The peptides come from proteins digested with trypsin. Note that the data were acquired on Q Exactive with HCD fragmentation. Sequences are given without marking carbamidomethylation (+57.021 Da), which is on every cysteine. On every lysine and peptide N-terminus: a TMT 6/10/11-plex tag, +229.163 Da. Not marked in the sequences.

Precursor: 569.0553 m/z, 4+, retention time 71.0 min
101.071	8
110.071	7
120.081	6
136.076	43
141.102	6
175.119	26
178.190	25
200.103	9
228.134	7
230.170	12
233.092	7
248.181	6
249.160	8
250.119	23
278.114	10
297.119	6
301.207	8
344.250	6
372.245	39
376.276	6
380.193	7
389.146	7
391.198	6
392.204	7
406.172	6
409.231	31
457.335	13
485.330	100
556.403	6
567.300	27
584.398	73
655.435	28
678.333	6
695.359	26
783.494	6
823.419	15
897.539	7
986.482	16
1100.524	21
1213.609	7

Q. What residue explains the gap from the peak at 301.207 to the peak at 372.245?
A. That is a gap of 71.038, so it matches alanine (A) (residue mass 71.037).

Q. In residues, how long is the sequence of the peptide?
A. 18 residues.

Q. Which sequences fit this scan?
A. AALVAQNYINYQQGTPHR
How sure: firm

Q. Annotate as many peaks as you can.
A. 101.07: Imm-Q, 110.07: Imm-H, 136.08: Imm-Y, 175.12: y1, 200.10: internal-AQ, 228.13: internal-IN, 230.17: tag ion, 250.12: internal-NY-28, 278.11: internal-NY, 301.21: b1, 344.25: a2, 372.25: b2, 391.20: internal-NYI, 392.20: y3-17, 406.17: internal-QNY, 409.23: y3, 457.34: a3, 485.33: b3, 556.40: a4, 567.30: y5, 584.40: b4, 655.44: b5, 678.33: y6-17, 695.36: y6, 783.49: b6, 823.42: y7, 897.54: b7, 986.48: y8, 1100.52: y9, 1213.61: y10

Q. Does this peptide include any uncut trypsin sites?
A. No site was missed.